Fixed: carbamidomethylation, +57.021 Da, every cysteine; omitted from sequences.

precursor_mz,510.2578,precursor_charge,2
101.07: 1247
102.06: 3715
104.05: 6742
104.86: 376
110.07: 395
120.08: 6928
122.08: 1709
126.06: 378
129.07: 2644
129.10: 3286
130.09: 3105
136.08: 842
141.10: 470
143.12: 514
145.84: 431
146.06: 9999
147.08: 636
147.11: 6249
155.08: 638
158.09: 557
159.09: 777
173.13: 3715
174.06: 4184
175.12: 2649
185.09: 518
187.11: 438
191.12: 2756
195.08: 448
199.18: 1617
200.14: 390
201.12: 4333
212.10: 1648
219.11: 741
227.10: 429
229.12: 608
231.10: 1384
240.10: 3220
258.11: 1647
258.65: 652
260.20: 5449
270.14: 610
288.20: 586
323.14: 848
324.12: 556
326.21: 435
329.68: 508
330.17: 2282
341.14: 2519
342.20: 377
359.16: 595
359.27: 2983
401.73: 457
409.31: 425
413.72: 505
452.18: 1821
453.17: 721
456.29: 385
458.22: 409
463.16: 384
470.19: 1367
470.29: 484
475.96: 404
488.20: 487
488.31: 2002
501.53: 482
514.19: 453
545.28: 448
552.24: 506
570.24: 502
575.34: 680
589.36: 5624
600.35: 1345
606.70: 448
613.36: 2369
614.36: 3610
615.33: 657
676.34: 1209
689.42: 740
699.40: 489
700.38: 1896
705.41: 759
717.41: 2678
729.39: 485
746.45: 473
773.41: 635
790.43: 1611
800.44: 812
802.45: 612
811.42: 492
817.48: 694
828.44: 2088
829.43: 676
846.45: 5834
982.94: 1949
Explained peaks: y1 +K (147.11), y2 +L (260.20), y3 +V (359.27), y4 +E (488.31), y5 +T (589.36), y6 +Q (717.41), y7 +E (846.45), b1 +[Acetyl]-M (174.06), y1-18 (129.10), y1-17 (130.09), y4-18 (470.29), y6-18 (699.40), y6-17 (700.38), y7-18 (828.44), y7-17 (829.43), b4-18 (514.19), a1 (146.06), int. EV-28 (201.12), int. EV (229.12), int. TE (231.10), int. EQ-18 (240.10), int. EQ (258.11), int. TEV (330.17), int. EQT-18 (341.14), int. EVL (342.20), int. EQT (359.16), int. QTEV (458.22), int. EQTE (488.20), Q immonium (101.07), E immonium (102.06), M immonium (104.05)
Ranked matches:
* [Acetyl]-MEQTEVLK - very high
Modifications: acetylation on the N-terminus | Chemical formula: C43H74N10O16S | Monoisotopic mass: 1018.5005 Da | Explained intensity: 57% | Bond coverage: 7 of 7 | Order not shown by the fragments: none

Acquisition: The specimen is from Homo sapiens. Recorded for this sample: method: Q Exactive, LC-MS/MS. The proteins were cleaved with trypsin. Method used for fragmentation: HCD.